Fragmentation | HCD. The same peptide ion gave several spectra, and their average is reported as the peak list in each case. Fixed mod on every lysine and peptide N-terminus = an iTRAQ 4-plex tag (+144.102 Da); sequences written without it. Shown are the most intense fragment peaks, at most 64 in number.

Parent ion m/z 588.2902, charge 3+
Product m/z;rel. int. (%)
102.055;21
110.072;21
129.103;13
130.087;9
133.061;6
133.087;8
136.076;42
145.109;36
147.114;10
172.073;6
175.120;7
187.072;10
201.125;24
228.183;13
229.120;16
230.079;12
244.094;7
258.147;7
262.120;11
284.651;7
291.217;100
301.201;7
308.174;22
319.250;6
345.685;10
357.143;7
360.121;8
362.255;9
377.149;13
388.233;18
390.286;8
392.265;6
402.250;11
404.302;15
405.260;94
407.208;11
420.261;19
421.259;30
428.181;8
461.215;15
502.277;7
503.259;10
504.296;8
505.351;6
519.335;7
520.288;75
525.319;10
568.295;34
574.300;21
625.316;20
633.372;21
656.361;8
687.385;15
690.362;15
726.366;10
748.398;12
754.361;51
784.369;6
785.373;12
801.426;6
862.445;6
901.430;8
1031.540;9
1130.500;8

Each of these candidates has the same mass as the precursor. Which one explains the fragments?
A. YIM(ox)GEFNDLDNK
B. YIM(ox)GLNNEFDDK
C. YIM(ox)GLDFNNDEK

Selected: A, YIM(ox)GEFNDLDNK. b and y ions matched: 13 for A, 5 for B and 6 for C.

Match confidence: secure, 99%
Ion assignments:
  291.217 y1
  405.260 y2
  520.288 y3
  633.372 y4
  748.398 y5
  862.445 y6
  308.174 b1
  421.259 b2
  568.295 b3
  625.316 b4
  754.361 b5
  901.430 b6
  1130.500 b8
  388.233 y2-NH3
  502.277 y3-H2O
  503.259 y3-NH3
  504.296 b3-CH4SO
  690.362 b5-CH4SO
  726.366 a5
  187.072 internal GE
  201.125 internal DL-CO
  229.120 internal DL
  230.079 internal ND
  262.120 internal FN
  377.149 internal FND
  102.055 imm E
  136.076 imm Y
  145.109 tag ion